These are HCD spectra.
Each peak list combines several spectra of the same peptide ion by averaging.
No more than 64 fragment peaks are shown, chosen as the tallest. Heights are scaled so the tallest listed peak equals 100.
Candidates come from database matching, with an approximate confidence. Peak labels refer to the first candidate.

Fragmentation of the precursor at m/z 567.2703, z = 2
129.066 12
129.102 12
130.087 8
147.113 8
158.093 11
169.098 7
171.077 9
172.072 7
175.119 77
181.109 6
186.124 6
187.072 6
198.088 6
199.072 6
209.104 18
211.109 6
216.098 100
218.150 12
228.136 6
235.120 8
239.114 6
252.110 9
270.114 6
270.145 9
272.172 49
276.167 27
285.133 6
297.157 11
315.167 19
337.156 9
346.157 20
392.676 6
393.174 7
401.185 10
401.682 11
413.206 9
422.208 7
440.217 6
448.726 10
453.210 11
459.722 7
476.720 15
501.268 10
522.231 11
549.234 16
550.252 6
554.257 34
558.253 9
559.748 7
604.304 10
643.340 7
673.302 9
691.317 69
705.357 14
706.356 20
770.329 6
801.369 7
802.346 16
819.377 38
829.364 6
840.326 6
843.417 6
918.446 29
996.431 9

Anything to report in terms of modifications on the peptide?
The answer is no.

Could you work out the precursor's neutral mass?
1132.526 Da, obtained as 2 × (m/z − 1.00728).

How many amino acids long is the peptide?
A total of 9 residues.

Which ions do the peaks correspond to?
y1+ +R at 175.119 | y3+ +YD at 453.210 | y4+ +T at 554.257 | y5+ +H at 691.317 | y6+ +Q at 819.377 | y7+ +V at 918.446 | y7++ at 459.722 | b2+ +TN at 216.098 | b3+ +V at 315.167 | y1-NH3+ at 158.093 | y5-H2O+ at 673.302 | y5-H2O++ at 337.156 | y6-H2O+ at 801.369 | y6-NH3+ at 802.346 | y6-H2O++ at 401.185 | y6-NH3++ at 401.682 | b2-H2O+ at 198.088 | b2-NH3+ at 199.072 | b3-H2O+ at 297.157 | int VQ at 228.136 | int HT at 239.114

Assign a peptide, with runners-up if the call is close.
TNVQHTYDR (high)

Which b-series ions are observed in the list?
b2 and b3.

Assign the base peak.
The peak at m/z 216.098 is the ion b2+, which here means the first 2 residues (TN), charge 1+.

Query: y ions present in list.
y1, y3, y4, y5, y6 and y7.